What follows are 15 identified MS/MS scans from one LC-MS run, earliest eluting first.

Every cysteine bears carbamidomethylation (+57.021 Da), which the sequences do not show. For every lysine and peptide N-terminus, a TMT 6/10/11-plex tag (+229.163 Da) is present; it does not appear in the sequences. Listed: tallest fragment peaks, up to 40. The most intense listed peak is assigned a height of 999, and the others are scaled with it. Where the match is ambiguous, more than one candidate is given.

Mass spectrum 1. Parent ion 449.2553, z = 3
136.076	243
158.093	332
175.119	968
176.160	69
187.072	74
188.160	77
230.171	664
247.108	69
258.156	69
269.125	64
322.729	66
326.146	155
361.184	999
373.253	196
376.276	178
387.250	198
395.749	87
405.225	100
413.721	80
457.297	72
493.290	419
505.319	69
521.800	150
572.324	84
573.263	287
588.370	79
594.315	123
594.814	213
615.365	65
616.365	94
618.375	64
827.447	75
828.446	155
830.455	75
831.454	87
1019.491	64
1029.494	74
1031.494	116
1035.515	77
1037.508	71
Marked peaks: 175.119 -> y1, 361.184 -> y3, 573.263 -> y5, 322.729 -> b2++, 387.250 -> b3++, 493.290 -> b5++, 521.800 -> b6++, 158.093 -> y1-NH3, 187.072 -> internal GE, 230.171 -> whole tag
Candidate peptides:
- GKEPDGER (high, 99%)
Matched intensity: 58%
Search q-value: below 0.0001
Order taken from the database: G1-K2, P4-D5

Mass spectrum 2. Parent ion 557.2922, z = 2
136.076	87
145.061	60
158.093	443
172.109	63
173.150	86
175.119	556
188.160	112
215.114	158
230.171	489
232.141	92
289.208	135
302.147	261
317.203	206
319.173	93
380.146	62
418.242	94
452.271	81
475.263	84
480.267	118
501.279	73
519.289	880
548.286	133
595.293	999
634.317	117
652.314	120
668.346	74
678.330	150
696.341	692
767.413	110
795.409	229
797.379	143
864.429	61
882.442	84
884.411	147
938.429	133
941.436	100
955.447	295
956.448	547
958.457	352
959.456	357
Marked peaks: 175.119 -> y1, 232.141 -> y2, 319.173 -> y3, 418.242 -> y4, 519.289 -> y5, 634.317 -> y6, 797.379 -> y7, 317.203 -> b1, 480.267 -> b2, 595.293 -> b3, 696.341 -> b4, 795.409 -> b5, 882.442 -> b6, 158.093 -> y1-NH3, 215.114 -> y2-NH3, 302.147 -> y3-NH3, 501.279 -> y5-H2O, 678.330 -> b4-H2O, 864.429 -> b6-H2O, 289.208 -> a1, 452.271 -> a2, 668.346 -> a4, 767.413 -> a5, 548.286 -> prec-H2O++, 145.061 -> internal SG, 380.146 -> internal YDT, 136.076 -> imm(Y), 230.171 -> whole tag
Candidate peptides:
- SYDTVSGR (high, 99%)
Matched intensity: 74%
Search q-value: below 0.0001
Order taken from the database: none

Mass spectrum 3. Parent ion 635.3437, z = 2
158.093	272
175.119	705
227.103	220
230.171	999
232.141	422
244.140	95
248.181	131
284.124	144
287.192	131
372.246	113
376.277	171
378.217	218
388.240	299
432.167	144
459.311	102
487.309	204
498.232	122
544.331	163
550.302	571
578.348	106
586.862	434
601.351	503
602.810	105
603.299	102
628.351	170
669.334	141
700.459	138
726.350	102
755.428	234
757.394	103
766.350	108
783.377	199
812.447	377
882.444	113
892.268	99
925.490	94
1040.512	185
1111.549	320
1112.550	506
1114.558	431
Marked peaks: 175.119 -> y1, 232.141 -> y2, 669.334 -> y7, 726.350 -> y8, 783.377 -> y9, 882.444 -> y10, 287.192 -> b1, 388.240 -> b2, 487.309 -> b3, 544.331 -> b4, 601.351 -> b5, 755.428 -> b7, 812.447 -> b8, 158.093 -> y1-NH3, 498.232 -> y5-NH3, 766.350 -> y9-NH3, 459.311 -> a3, 227.103 -> internal PE, 284.124 -> internal GPE, 230.171 -> whole tag
Candidate peptides:
- GTVGGPGGPEGR (high, 99%)
Matched intensity: 57%
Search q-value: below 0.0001
Order taken from the database: P6-G7, P9-E10

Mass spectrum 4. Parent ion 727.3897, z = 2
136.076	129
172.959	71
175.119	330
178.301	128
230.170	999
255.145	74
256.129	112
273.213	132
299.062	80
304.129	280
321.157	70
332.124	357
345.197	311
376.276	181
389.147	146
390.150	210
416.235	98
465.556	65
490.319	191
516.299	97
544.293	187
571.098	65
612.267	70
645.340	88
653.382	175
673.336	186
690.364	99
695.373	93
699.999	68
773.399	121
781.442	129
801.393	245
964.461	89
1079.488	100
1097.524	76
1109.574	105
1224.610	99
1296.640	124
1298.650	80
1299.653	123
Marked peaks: 376.276 -> y1, 490.319 -> y2, 653.382 -> y3, 781.442 -> y4, 1109.574 -> y7, 345.197 -> b1, 416.235 -> b2, 544.293 -> b3, 673.336 -> b4, 801.393 -> b5, 964.461 -> b6, 516.299 -> a3, 645.340 -> a4, 773.399 -> a5, 136.076 -> imm(Y), 230.170 -> whole tag
Candidate peptides:
- DAQEQYNK (high, 99%)
Matched intensity: 52%
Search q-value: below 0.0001
Order taken from the database: none

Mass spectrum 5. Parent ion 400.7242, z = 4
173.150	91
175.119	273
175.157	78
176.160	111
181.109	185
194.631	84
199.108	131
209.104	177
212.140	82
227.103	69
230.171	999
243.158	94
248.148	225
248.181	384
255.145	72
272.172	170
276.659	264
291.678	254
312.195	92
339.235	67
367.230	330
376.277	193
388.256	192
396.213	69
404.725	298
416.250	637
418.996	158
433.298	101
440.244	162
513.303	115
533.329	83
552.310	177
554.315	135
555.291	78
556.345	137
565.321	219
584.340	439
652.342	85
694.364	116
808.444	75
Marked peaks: 175.119 -> y1, 272.172 -> y2, 291.678 -> y5++, 808.444 -> y7, 404.725 -> y7++, 440.244 -> y8++, 416.250 -> b1, 513.303 -> b2, 584.340 -> b3, 255.145 -> y2-NH3, 565.321 -> y5-NH3, 694.364 -> y6-NH3, 388.256 -> a1, 556.345 -> a3, 181.109 -> internal AH-CO, 199.108 -> internal PE-CO, 209.104 -> internal AH, 227.103 -> internal PE, 230.171 -> whole tag
Candidate peptides:
- WPAHAPEGPRPR (high, 99%)
Matched intensity: 61%
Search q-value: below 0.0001
Order taken from the database: P6-E7, G8-R10

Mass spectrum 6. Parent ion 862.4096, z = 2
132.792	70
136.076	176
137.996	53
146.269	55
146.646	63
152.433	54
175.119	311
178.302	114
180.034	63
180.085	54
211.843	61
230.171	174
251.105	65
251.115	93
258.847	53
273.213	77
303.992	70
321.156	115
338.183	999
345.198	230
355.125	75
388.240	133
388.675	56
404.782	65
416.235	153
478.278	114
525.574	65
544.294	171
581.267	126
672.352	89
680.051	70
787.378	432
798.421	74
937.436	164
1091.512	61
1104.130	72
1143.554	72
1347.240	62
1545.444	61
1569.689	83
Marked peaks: 175.119 -> y1, 338.183 -> y2, 581.267 -> y4, 937.436 -> y7, 345.198 -> b1, 416.235 -> b2, 544.294 -> b3, 672.352 -> b4, 787.378 -> b5, 1143.554 -> b8, 321.156 -> y2-NH3, 388.240 -> a2, 136.076 -> imm(Y), 230.171 -> whole tag
Candidate peptides:
- DAQQDLQDQDYR (high, 99%)
Matched intensity: 65%
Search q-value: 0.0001
Order taken from the database: L6-D8, Q9-D10

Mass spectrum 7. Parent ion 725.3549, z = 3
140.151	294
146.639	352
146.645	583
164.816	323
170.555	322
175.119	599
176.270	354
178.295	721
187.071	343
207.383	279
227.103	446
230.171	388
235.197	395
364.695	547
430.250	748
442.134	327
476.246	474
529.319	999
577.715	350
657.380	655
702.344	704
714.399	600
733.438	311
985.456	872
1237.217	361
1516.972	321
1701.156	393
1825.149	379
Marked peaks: 175.119 -> y1, 476.246 -> y4, 702.344 -> y6, 985.456 -> y9, 430.250 -> b2, 529.319 -> b3, 657.380 -> b4, 714.399 -> b5, 187.071 -> internal GE, 227.103 -> internal EP, 230.171 -> whole tag
Candidate peptides:
- EAVQGEGTSTPGEPEATER (fairly high, 90%)
Matched intensity: 51%
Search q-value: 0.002
Order taken from the database: E1-A2, E6-T10, P11-E13, P14-E15, A16-E18

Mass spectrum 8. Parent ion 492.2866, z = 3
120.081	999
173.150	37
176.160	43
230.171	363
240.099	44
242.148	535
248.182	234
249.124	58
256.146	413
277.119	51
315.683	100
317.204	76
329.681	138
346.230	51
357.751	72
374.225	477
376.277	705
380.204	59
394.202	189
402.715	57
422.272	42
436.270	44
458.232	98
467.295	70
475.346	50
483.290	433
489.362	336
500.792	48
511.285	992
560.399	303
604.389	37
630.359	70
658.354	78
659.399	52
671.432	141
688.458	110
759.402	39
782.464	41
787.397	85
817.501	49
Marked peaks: 376.277 -> y1, 489.362 -> y2, 560.399 -> y3, 688.458 -> y4, 817.501 -> y5, 317.204 -> b1, 374.225 -> b2, 511.285 -> b3, 256.146 -> b3++, 658.354 -> b4, 329.681 -> b4++, 787.397 -> b5, 394.202 -> b5++, 458.232 -> b6++, 671.432 -> y4-NH3, 346.230 -> a2, 483.290 -> a3, 630.359 -> a4, 759.402 -> a5, 249.124 -> internal FE-CO, 277.119 -> internal FE, 120.081 -> imm(F), 230.171 -> whole tag
Candidate peptides:
- SGHFEQAIK (high, 99%)
Matched intensity: 80%
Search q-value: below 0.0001
Order taken from the database: none

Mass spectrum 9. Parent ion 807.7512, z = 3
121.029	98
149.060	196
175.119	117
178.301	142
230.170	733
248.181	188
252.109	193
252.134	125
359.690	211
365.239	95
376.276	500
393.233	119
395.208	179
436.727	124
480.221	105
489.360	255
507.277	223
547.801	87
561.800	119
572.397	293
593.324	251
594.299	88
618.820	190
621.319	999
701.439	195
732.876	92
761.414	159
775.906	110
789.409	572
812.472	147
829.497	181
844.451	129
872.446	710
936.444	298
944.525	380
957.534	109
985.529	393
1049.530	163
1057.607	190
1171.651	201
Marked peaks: 376.276 -> y1, 489.360 -> y2, 393.233 -> b1, 507.277 -> b2, 621.319 -> b3, 789.409 -> b5, 936.444 -> b6, 1049.530 -> b7, 572.397 -> y3-CH4SO, 701.439 -> y4-CH4SO, 829.497 -> y5-CH4SO, 944.525 -> y6-CH4SO, 1057.607 -> y7-CH4SO, 1171.651 -> y8-CH4SO, 872.446 -> b6-CH4SO, 985.529 -> b7-CH4SO, 365.239 -> a1, 593.324 -> a3, 761.414 -> a5, 480.221 -> internal HNID, 230.170 -> whole tag
Candidate peptides:
- YNNPAM[Oxidation]LHNIDQEM[Oxidation]LK (high, 99%)
Matched intensity: 73%
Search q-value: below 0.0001
Order taken from the database: P4-A5, H8-M14

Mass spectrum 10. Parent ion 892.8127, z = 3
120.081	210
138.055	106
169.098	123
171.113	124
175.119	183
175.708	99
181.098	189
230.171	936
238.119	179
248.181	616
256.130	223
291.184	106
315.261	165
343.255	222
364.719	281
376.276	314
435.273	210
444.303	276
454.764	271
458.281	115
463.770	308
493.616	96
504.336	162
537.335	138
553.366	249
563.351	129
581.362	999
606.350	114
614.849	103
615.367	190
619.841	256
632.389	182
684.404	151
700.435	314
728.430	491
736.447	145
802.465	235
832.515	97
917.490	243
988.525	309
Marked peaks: 376.276 -> y1, 504.336 -> y2, 632.389 -> y3, 343.255 -> b1, 444.303 -> b2, 581.362 -> b3, 291.184 -> b3++, 728.430 -> b4, 364.719 -> b4++, 463.770 -> b6++, 615.367 -> y3-NH3, 802.465 -> y5-CH4SO, 917.490 -> y6-CH4SO, 988.525 -> y7-CH4SO, 563.351 -> b3-H2O, 454.764 -> b6-H2O++, 619.841 -> b10-H2O++, 315.261 -> a1, 553.366 -> a3, 700.435 -> a4, 169.098 -> internal PA, 238.119 -> internal SPA-H2O, 256.130 -> internal SPA, 120.081 -> imm(F), 230.171 -> whole tag
Candidate peptides:
- LTHFPTVSGSPASLADSM[Oxidation]QQK (fairly high, 90%)
Matched intensity: 75%
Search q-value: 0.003
Order taken from the database: P5-T6, V7-M18

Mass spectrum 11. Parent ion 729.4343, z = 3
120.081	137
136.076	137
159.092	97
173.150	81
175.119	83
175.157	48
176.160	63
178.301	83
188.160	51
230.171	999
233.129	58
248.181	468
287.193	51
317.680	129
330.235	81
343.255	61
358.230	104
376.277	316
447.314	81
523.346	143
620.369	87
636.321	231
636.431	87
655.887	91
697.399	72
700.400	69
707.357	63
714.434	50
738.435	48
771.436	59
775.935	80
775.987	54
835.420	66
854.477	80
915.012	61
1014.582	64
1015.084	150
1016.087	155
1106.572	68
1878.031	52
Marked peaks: 376.277 -> y1, 523.346 -> y2, 636.431 -> y3, 775.987 -> y10++, 287.193 -> b1, 358.230 -> b2, 636.321 -> b4, 707.357 -> b5, 835.420 -> b6, 1106.572 -> b9, 775.935 -> b11++, 330.235 -> a2, 120.081 -> imm(F), 136.076 -> imm(Y), 230.171 -> whole tag
Candidate peptides:
- GAYDAQGTLSKIFK (high, 99%)
Matched intensity: 53%
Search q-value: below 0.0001
Order taken from the database: Y3-D4, G7-L9, S10-K11

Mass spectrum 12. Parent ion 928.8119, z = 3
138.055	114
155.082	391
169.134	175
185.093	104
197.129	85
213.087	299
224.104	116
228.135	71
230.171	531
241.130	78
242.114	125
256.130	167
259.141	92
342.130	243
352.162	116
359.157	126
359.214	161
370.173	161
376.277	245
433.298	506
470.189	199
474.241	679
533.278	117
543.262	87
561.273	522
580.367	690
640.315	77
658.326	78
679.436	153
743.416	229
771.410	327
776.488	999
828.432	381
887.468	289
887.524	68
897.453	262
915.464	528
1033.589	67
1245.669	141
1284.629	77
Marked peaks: 376.277 -> y1, 433.298 -> y2, 580.367 -> y3, 679.436 -> y4, 776.488 -> y5, 1033.589 -> y7, 1245.669 -> y9, 359.214 -> b1, 474.241 -> b2, 561.273 -> b3, 658.326 -> b4, 771.410 -> b5, 828.432 -> b6, 915.464 -> b7, 1284.629 -> b11, 887.524 -> y6-NH3, 543.262 -> b3-H2O, 640.315 -> b4-H2O, 897.453 -> b7-H2O, 533.278 -> a3, 743.416 -> a5, 887.468 -> a7, 155.082 -> internal PG, 169.134 -> internal PV-CO, 185.093 -> internal SP, 197.129 -> internal PV, 213.087 -> internal PD, 224.104 -> internal GSP-H2O, 242.114 -> internal GSP, 256.130 -> internal PGT, 342.130 -> internal PDE, 370.173 -> internal PGSQ, 470.189 -> internal PDEQ, 230.171 -> whole tag
Candidate peptides:
- EDSPLGSPGSQPGTPDEQPVFGK (high, 99%)
Matched intensity: 94%
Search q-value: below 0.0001
Order taken from the database: P8-Q11, P12-T14, P15-D16, E17-Q18

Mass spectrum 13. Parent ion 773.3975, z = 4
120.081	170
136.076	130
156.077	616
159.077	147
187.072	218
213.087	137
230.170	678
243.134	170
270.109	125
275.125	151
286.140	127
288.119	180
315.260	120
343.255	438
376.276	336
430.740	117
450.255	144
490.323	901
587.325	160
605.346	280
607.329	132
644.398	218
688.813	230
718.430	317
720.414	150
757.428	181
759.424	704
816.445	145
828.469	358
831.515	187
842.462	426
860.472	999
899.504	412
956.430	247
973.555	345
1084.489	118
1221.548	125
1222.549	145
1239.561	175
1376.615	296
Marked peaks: 156.077 -> y1, 1376.615 -> y11, 688.813 -> y11++, 343.255 -> b1, 490.323 -> b2, 644.398 -> b4, 759.424 -> b5, 860.472 -> b6, 973.555 -> b7, 275.125 -> y2-H2O, 842.462 -> b6-H2O, 315.260 -> a1, 159.077 -> internal TG, 187.072 -> internal GE, 213.087 -> internal PD, 243.134 -> internal LE, 270.109 -> internal PGD, 286.140 -> internal GEV, 288.119 -> internal ETG, 120.081 -> imm(F), 230.170 -> whole tag
Candidate peptides:
- IFPGDTILETGEVIPPMRDFPDQHH (fairly high, 90%)
Matched intensity: 66%
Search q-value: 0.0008
Order taken from the database: P3-G4, L8-I14, P15-H24

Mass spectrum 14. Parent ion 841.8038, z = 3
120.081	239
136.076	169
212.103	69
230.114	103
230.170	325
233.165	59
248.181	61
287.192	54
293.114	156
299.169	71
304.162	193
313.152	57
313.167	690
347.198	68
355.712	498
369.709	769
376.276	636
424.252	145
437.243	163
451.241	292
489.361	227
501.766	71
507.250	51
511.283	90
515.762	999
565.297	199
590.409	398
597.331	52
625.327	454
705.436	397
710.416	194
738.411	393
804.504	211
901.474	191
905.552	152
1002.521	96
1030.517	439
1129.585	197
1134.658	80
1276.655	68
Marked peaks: 376.276 -> y1, 489.361 -> y2, 590.409 -> y3, 705.436 -> y4, 804.504 -> y5, 905.552 -> y6, 1134.658 -> y8, 287.192 -> b1, 424.252 -> b2, 511.283 -> b3, 625.327 -> b4, 313.167 -> b4++, 738.411 -> b5, 369.709 -> b5++, 901.474 -> b6, 451.241 -> b6++, 1030.517 -> b7, 515.762 -> b7++, 1129.585 -> b8, 565.297 -> b8++, 1276.655 -> b9, 304.162 -> b4-H2O++, 507.250 -> b7-NH3++, 597.331 -> a4, 710.416 -> a5, 1002.521 -> a7, 212.103 -> internal TQ-H2O, 230.114 -> internal TQ, 293.114 -> internal YE, 120.081 -> imm(F), 136.076 -> imm(Y), 230.170 -> whole tag
Candidate peptides:
- GHSNIYEVFLTQTVDTLK (high, 99%)
Matched intensity: 89%
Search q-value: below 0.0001
Order taken from the database: T11-Q12

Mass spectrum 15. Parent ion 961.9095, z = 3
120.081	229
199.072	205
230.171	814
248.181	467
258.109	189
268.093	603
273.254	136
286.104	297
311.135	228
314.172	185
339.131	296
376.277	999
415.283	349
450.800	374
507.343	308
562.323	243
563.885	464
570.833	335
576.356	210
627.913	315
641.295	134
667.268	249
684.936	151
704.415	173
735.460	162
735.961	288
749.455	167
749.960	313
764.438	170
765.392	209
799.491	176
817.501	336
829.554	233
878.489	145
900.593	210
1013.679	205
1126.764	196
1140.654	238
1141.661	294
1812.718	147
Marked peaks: 376.277 -> y1, 576.356 -> y3, 704.415 -> y4, 817.501 -> y5, 829.554 -> b3, 415.283 -> b3++, 900.593 -> b4, 450.800 -> b4++, 1013.679 -> b5, 507.343 -> b5++, 1126.764 -> b6, 563.885 -> b6++, 627.913 -> b7++, 684.936 -> b9++, 749.455 -> b10++, 799.491 -> y5-H2O, 1141.661 -> y8-NH3, 314.172 -> internal LEA, 230.171 -> whole tag
Candidate peptides:
- KLEALLQGGEVEEVILQAEK (high, 99%)
Matched intensity: 54%
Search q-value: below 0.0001
Order taken from the database: K1-E3, V11-I15, A18-E19

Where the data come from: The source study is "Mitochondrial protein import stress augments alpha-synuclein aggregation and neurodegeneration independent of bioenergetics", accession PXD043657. Organism: Mus musculus. Sample details: material: spinal cord, Triton X-100 insoluble fraction; extract: 0.5% Triton X-100 insoluble fraction. Protease used: trypsin. MS used: Orbitrap Fusion Lumos.